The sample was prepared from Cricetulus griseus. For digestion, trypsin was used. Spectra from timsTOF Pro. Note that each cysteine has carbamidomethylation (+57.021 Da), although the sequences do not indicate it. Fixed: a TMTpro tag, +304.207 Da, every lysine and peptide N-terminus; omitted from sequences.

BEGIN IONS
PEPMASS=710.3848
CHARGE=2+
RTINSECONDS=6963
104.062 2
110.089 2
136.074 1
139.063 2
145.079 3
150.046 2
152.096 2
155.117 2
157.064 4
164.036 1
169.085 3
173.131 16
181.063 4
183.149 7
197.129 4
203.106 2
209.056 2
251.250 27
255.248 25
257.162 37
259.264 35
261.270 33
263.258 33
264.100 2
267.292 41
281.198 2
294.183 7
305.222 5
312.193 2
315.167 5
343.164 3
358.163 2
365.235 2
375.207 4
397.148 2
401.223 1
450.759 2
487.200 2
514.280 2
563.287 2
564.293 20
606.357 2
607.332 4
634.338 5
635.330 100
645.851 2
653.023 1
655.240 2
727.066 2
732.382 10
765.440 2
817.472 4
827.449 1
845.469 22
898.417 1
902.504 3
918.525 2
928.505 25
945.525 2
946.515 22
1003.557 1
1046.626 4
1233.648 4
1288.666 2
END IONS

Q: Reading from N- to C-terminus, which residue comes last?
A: That is leucine or isoleucine (L/I).

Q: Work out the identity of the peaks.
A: b3 +SGD at 564.293, b4 +A at 635.330, b5 +P at 732.382, b6 +L at 845.469, b7 +T at 946.515, b10 +VNE at 1288.666, y3-NH3 at 358.163, b6-H2O at 827.449, b7-H2O at 928.505, a4 at 607.332, a6 at 817.472, a7 at 918.525, int(PLT-H2O) at 294.183, int(PLT) at 312.193, int(TVN) at 315.167

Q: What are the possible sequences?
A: SGDAPLTVNEL
ID confidence: 0.98
Competing matches: -

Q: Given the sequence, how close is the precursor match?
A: Theoretical m/z 710.3862; mass error -1.9 ppm.

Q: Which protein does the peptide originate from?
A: Sideroflexin-1 (H671_3g8534, A0A061ICT4), residues 374 to 384 (not unique: other genes encoding it, 2).

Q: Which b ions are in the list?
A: b3, b4, b5, b6, b7 and b10.